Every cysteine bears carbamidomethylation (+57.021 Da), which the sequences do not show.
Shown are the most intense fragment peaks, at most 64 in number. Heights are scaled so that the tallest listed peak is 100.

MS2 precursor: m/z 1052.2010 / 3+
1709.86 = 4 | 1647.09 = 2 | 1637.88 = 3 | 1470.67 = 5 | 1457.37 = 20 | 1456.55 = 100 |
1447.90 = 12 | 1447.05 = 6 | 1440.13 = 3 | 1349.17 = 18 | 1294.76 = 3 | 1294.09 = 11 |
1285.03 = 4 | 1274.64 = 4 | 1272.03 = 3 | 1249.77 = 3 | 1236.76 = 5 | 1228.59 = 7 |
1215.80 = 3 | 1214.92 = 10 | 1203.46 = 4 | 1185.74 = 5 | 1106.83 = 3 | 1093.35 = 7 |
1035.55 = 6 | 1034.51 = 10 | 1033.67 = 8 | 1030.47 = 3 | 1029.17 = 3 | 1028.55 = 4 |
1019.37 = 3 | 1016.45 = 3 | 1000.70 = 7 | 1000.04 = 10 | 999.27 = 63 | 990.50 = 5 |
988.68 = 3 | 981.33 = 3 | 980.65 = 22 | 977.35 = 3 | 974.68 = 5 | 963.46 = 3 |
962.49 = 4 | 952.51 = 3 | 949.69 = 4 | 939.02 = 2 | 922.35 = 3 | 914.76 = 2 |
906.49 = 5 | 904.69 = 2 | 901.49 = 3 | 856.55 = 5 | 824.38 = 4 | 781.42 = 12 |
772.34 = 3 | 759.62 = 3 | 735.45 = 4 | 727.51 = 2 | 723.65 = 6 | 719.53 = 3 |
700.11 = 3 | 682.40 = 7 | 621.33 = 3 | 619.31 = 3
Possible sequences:
* SKPTQANPQGGISNQEAPIHVSNVMPLDPK: 0.99
Modified residues: none | Error: -2.1 ppm | Explained intensity: 35% | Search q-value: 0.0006 | Source protein: Large ribosomal subunit protein uL24 (rplX, P0CI78) | Position in protein: 45-74 | Observed mass: 3153.581 Da | Peptide ends: one end was not made by the enzyme | Order taken from the database: S1-A6, P8-Q9, G10-I12, S13-Q15, P18-I19, H20-V21, S22-M25, P26-D28, P29-K30
Fragment ions:
- b28²⁺, 1456.55
- y7-H2O, 781.42
- b25²⁺, 1294.09
- y23²⁺, 1214.92
- y9, 1000.70
- y13, 1447.05
- y11, 1236.76
- b16, 1637.88
- y24²⁺, 1272.03
- b9, 952.51
- y18²⁺, 988.68
- b13-NH3, 1249.77
- y15, 1647.09
- b7, 727.51

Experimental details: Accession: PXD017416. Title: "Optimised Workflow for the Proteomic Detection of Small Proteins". The biological material was derived from Bacillus subtilis subsp. subtilis str. 168. Sample conditions: strain: 168 trp+; material: cells (intracellular proteins); extract: Lys-C digest; method: LTQ Orbitrap Elite, CID. The spectra were recorded with CID fragmentation. Fragment tolerance: 0.5 m/z.